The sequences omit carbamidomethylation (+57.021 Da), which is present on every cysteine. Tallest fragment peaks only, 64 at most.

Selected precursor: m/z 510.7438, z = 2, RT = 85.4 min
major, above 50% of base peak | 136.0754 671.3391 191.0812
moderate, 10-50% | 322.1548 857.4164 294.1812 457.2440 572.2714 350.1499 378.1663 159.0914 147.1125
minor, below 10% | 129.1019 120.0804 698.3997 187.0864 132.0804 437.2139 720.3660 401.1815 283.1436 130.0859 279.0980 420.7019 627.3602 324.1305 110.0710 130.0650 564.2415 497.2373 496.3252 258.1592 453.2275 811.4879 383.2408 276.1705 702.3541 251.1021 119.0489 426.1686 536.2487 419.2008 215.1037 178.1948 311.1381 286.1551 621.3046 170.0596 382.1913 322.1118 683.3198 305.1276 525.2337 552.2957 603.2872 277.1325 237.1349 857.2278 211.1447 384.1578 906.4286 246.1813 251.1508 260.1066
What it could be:
1) YWVDYFK [firm, 99%]
Molecular formula: C53H65N9O12
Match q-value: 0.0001
Protein match: Neutral cholesterol ester hydrolase 1 (NCEH1, Q6PIU2)
Taxon: Homo sapiens
Observed mass: 1019.473 Da
Labelled peaks:
| m/z | ion |
|---|---|
| 120.0804 | immonium F |
| 129.1019 | y1-18 |
| 130.0859 | y1-17 |
| 136.0754 | immonium Y |
| 147.1125 | y1 |
| 159.0914 | immonium W |
| 215.1037 | int(VD) |
| 251.1021 | int(DY-28) |
| 258.1592 | int(WV-28) |
| 276.1705 | y2-18 |
| 279.0980 | int(DY) |
| 283.1436 | int(YF-28) |
| 286.1551 | int(WV) |
| 294.1812 | y2 |
| 311.1381 | int(YF) |
| 322.1548 | a2 |
| 350.1499 | b2 |
| 378.1663 | int(VDY) |
| 401.1815 | int(WVD) |
| 420.7019 | y6-17(2+) |
| 426.1686 | int(DYF) |
| 457.2440 | y3 |
| 525.2337 | int(VDYF) |
| 536.2487 | a4 |
| 564.2415 | b4 |
| 572.2714 | y4 |
| 671.3391 | y5 |
| 857.4164 | y6 |
Likely interfering peptide: EGHLPSVLAMIHVK, charge 3, m/z 510.95; its peaks: y2 246.1813, b3 324.1305, y3 383.2408, b4 437.2139, y4 496.3252, y5 627.3602, y6 698.3997, b7 720.3660, y7 811.4879

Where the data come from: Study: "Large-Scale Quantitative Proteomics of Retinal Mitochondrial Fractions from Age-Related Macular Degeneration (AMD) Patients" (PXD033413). Biological source: Homo sapiens. The sample: material: retinal pigment epithelium, organelle-enriched fraction; clinical group: no AMD (Minnesota Grading System stage 1). Proteins were digested with trypsin. The data come from Orbitrap Fusion Lumos.